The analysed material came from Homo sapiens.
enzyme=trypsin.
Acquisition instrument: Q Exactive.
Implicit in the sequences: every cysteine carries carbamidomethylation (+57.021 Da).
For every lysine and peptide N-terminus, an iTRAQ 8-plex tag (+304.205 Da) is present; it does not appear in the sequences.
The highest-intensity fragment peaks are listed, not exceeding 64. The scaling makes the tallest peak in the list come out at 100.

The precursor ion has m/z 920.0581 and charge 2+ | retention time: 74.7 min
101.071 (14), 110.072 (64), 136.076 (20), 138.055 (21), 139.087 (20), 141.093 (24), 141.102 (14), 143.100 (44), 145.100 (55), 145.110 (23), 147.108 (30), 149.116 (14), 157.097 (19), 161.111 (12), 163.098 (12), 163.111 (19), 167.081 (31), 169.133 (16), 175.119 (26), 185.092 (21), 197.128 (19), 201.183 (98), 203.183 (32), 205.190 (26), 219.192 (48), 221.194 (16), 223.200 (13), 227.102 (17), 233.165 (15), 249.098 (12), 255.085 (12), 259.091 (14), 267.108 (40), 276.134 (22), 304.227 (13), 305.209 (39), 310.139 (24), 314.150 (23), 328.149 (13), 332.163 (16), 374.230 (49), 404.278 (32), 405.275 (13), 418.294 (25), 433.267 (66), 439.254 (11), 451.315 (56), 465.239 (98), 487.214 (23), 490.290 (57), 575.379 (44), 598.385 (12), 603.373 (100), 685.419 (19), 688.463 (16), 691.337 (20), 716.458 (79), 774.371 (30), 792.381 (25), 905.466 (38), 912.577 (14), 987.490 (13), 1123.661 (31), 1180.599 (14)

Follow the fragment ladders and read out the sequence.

The precursor m/z of 920.0581 at charge 2+ translates to a neutral mass of 1838.102 Da.

y series, reading in from the C-terminus, initial value water plus a proton (19.018):
y1 451.315: +432.297 = K(+304.21)
y2 598.385: +147.070 = F
y3 685.419: +87.034 = S
y 1123.661: +438.242 = an unassigned stretch
Step from the final y ion to the whole peptide (MH+): 715.45 = an unassigned stretch

With a proton (1.007) as the starting point, the b ladder from the N-terminus reads:
b1 433.267: +432.260 = Q with the terminal +304.21
b2 490.290: +57.023 = G
b3 603.373: +113.083 = L/I
b4 716.458: +113.085 = L/I
b6 912.577: +196.119 = tentatively P + V, order unknown

The complement of y 685.419 lies 242.12 from b 912.577: tentatively E + L/I, or N + Q, order unknown

So far the sequence reads QGLL(196.119 Da)(242.12 Da)SFK, with masses in place of the unread parts. L stands for leucine or isoleucine, which have the same mass.

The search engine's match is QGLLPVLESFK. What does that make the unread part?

196.119 Da is PV, whose residues add up to 196.121.
242.12 Da is LE, whose residues add up to 242.127.
The whole peptide comes to 1838.113 Da, against 1838.102 measured.

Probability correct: 99%
Fragment assignments: b3 at 603.373, b4 at 716.458, b1 at 433.267, b2 at 490.290, y1 at 451.315, a3 at 575.379, tag ion at 305.209, y7 at 1123.661, y3 at 685.419, a4 at 688.463, b6 at 912.577, imm. Q at 101.071, a1 at 405.275, y2 at 598.385, int. PVLE at 439.254